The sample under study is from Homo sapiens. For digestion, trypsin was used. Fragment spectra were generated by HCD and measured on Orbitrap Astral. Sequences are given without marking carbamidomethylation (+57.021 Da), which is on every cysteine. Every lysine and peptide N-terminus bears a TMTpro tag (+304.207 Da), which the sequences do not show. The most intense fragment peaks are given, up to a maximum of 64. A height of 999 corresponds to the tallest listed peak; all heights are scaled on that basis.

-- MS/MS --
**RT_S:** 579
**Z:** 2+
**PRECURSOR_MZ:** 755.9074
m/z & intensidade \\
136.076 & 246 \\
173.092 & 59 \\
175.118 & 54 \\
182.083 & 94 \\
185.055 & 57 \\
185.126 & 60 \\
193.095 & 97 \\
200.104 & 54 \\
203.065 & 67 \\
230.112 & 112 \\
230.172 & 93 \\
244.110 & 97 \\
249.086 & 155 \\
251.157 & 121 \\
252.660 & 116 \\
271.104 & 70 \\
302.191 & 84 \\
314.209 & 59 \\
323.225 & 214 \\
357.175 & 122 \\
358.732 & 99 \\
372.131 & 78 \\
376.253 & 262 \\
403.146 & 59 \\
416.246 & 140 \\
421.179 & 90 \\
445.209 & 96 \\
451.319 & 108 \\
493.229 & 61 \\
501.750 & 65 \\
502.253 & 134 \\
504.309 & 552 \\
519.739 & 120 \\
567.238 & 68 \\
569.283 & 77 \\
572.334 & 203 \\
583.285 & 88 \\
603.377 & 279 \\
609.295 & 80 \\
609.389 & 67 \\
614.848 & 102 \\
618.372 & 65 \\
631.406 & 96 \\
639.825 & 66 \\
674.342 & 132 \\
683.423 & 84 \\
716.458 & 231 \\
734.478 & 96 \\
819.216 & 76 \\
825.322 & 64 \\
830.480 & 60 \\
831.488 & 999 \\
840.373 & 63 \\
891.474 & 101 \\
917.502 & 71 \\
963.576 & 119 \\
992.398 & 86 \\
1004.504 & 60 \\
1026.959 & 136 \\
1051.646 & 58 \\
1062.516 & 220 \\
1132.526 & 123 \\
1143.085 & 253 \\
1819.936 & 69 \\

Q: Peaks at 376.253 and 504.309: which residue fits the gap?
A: That is a gap of 128.056, so it matches glutamine (Q) (residue mass 128.059).

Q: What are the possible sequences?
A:
* AQVIDLQAEGY - high

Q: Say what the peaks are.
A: immonium Y at 136.076 | y1 at 182.083 | int(DLQ) at 357.175 | b1 at 376.253 | b2 at 504.309 | y5 at 567.238 | b3 at 603.377 | b4 at 716.458 | b5 at 831.488

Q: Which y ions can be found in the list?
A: y1 and y5.

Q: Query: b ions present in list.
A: b1, b2, b3, b4 and b5.

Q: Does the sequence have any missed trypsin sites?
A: No.